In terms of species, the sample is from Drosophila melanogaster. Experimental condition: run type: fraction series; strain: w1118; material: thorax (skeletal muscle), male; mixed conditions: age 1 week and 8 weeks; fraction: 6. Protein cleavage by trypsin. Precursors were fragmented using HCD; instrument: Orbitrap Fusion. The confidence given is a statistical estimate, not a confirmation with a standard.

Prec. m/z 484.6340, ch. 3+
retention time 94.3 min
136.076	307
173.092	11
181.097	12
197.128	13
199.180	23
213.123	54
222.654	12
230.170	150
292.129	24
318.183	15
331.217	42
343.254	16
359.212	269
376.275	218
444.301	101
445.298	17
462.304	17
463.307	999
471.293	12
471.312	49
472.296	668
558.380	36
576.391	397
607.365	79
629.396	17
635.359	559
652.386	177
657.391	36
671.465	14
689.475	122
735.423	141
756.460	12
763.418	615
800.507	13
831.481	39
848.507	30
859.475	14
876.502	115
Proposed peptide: [TMT6plex]-EIYQLLSK[TMT6plex]
Conf.: 99%
Chemical formula: C62[13C]8H116N12[15N]2O18
Precursor error: +0.0 ppm
Matched intensity: 91%
Backbone bonds with an ion: 7 of 7
Stretches of unproven order: none
Identified fragments: y1 (376.275), y2 (463.307), y3 (576.391), y4 (689.475), b1 (359.212), b2 (472.296), b3 (635.359), b4 (763.418), b5 (876.502), y2-H2O (445.298), y3-H2O (558.380), y4-H2O (671.465), y5-NH3 (800.507), b5-NH3 (859.475), a1 (331.217), a2 (444.301), a3 (607.365), a4 (735.423), a5 (848.507), YQ internal (292.129), imm Y (136.076), whole tag (230.170)